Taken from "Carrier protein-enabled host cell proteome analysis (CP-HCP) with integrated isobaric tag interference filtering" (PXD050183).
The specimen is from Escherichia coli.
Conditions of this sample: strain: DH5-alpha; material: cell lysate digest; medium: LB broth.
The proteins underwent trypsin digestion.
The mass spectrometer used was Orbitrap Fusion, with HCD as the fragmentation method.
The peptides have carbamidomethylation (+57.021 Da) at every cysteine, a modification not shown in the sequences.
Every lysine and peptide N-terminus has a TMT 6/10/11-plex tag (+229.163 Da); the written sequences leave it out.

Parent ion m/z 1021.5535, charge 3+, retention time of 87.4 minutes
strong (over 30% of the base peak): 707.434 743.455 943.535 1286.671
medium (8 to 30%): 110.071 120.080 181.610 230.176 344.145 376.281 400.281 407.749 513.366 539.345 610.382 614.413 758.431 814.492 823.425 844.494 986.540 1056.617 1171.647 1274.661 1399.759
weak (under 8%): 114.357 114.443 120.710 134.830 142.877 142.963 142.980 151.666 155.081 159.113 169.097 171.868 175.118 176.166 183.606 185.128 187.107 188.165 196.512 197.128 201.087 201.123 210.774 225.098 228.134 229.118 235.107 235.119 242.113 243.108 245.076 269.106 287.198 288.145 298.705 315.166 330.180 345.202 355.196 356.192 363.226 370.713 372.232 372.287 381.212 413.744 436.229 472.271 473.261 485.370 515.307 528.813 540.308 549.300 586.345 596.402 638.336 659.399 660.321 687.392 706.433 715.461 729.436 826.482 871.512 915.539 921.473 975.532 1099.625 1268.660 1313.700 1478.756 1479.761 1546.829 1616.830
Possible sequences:
  GLLTEAELDDIFSVQNLMHPAYK [very strong, 99%]
Mods: only the fixed ones
Molecular formula: C133[13C]8H222N30[15N]2O41S
Precursor mass error: +6.1 ppm
Bonds covered: 18 of 22
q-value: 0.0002
Protein's organism: Escherichia coli
Precursor neutral mass: 3061.639 Da
Assignments: 707.434 is y(4), 1286.671 is b(10), 943.535 is b(7), 743.455 is b(5), 376.281 is y(1), 539.345 is y(2), 814.492 is b(6), 610.382 is y(3), 110.071 is immonium H, 120.080 is immonium F, 400.281 is b(2), 513.366 is b(3), 344.145 is int. LDD, 1399.759 is b(11), 614.413 is b(4), 1171.647 is b(9), 1056.617 is b(8), 844.494 is y(5), 287.198 is b(1), 235.119 is int. HP, 201.123 is int. LD-CO, 243.108 is int. QN, 715.461 is a(5), 201.087 is int. EA, 975.532 is y(6), 372.287 is a(2), 228.134 is int. VQ, 269.106 is int. MH, 1313.700 is y(9)-NH3, 1546.829 is b(12), 1268.660 is b(10)-H2O, 596.402 is b(4)-H2O, 485.370 is a(3), 229.118 is int. LD, 187.107 is int. SV, 315.166 is int. SVQ, 159.113 is int. SV-CO, 169.097 is int. PA, 356.192 is int. QNL, 915.539 is a(7)